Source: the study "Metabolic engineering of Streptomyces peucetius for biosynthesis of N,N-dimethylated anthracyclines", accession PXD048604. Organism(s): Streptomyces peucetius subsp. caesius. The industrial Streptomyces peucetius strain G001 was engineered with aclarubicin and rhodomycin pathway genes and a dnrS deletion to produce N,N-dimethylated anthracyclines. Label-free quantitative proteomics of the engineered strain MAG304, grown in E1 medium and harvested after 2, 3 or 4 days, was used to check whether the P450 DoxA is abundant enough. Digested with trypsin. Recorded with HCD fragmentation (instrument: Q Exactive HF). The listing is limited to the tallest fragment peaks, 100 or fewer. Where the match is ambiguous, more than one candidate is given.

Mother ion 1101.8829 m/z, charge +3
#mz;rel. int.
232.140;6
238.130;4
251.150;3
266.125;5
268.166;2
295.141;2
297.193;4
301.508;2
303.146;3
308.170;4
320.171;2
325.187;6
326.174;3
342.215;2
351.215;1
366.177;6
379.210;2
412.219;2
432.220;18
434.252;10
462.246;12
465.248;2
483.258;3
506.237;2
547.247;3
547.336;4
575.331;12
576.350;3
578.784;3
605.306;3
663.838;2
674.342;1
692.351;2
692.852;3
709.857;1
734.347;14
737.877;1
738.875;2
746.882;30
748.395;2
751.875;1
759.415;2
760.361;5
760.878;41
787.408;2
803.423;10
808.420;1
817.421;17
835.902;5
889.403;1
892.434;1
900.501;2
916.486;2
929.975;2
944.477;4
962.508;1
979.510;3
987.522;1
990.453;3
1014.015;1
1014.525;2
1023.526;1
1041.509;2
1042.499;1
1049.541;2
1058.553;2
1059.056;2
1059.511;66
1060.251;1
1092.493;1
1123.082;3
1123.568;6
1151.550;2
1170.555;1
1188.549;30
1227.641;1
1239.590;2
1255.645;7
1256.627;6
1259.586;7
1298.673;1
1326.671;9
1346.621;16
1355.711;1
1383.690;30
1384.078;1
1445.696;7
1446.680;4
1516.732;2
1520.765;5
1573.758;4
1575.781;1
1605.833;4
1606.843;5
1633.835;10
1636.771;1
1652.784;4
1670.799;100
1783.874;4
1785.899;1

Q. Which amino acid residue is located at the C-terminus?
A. R, arginine.

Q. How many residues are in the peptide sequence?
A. The peptide has 32 residues.

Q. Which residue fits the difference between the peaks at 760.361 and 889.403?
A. The two peaks differ by 129.042; this matches glutamate (E), residue mass 129.043.

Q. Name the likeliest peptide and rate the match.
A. YRGEVEPLDPVAGHIPGAVSAPTTENVDAEGR - secure, 99%

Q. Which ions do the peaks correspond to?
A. 232.14 y2 +GR, 432.22 y4 +AE, 547.25 y5 +D, 760.36 y7 +NV, 889.40 y8 +E, 990.45 y9 +T, 1188.55 y11 +PT, 1259.59 y12 +A, 1346.62 y13 +S, 1445.70 y14 +V, 1516.73 y15 +A, 1573.76 y16 +G, 1670.80 y17 +P, 835.90 y17²⁺, 1783.87 y18 +I, 320.17 b2 +YR, 506.24 b4 +GE, 605.31 b5 +V, 734.35 b6 +E, 944.48 b8 +PL, 1059.51 b9 +D, 578.78 b10²⁺ +P, 1255.65 b11 +V, 1326.67 b12 +A, 663.84 b12²⁺, 1383.69 b13 +G, 692.35 b13²⁺, 1520.77 b14 +H, 760.88 b14²⁺, 1633.84 b15 +I, 817.42 b15²⁺, 929.98 b18²⁺ +PGA, 979.51 b19²⁺ +V, 1058.55 b21²⁺ +SA, 1652.78 y17-H2O, 303.15 b2-NH3, 1041.51 b9-H2O, 751.88 b14-H2O²⁺, 808.42 b15-H2O²⁺, 1014.02 b20-H2O²⁺, 1014.53 b20-NH3²⁺, 1049.54 b21-H2O²⁺, 916.49 a8, 1227.64 a11, 1298.67 a12, 1605.83 a15, 251.15 int. HI, 266.13 int. AGH, 268.17 int. PVA, 308.17 int. GHI, 325.19 int. PVAG, 379.21 int. AGHI, 412.22 int. PGAVS, 462.25 int. PVAGH, 483.26 int. PGAVSA, 575.33 int. PVAGHI, 692.85 b13²⁺ 13C, 1059.06 b21²⁺ 13C, 1606.84 a15 13C

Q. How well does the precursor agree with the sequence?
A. The calculated m/z is 1101.8795, so the error is +3.1 ppm.

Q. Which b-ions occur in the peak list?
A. b2, b4, b5, b6, b8, b9, b10, b11, b12, b13, b14, b15, b18, b19 and b21.

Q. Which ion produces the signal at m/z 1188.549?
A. m/z 1188.549: y11, the last 11 residues (PTTENVDAEGR), charge 1+.

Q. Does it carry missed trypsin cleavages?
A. Count: 1. Location: after R2.